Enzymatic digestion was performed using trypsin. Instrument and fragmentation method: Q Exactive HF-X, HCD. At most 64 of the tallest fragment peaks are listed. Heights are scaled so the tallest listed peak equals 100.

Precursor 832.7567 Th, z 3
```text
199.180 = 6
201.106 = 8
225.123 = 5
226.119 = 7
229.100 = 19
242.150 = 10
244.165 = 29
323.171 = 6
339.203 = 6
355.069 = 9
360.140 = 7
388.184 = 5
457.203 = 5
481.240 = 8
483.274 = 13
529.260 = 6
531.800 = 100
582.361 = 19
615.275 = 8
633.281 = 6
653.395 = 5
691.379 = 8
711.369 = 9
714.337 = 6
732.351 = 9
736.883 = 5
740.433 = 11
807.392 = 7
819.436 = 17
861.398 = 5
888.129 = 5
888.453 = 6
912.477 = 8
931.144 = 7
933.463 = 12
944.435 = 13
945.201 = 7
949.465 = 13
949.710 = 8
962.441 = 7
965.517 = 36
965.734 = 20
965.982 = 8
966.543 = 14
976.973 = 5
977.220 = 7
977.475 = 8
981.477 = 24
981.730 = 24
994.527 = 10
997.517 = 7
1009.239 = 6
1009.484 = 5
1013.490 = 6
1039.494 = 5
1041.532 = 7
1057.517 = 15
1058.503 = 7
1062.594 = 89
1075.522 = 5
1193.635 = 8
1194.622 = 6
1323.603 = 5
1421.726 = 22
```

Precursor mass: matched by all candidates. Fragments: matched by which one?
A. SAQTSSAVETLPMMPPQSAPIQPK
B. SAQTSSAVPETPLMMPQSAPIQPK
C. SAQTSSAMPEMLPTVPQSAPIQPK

A
Count of matched b and y ions: 16 for A, 8 for B and 7 for C.

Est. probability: 99%
Peak labels:
244.165: y2
582.361: y5
653.395: y6
740.433: y7
483.274: y9²⁺
1062.594: y10
531.800: y10²⁺
1193.635: y11
1421.726: y13
711.369: y13²⁺
388.184: b4
633.281: b7
732.351: b8
861.398: b9
962.441: b10
1075.522: b11
457.203: b5-H2O
615.275: b7-H2O
714.337: b8-H2O
944.435: b10-H2O
1057.517: b11-H2O
1058.503: b11-NH3
201.106: internal PM-CO
226.119: internal PQ
229.100: internal PM
242.150: internal IQ
323.171: internal PPQ
339.203: internal PIQ
360.140: internal PMM
481.240: internal PPQSA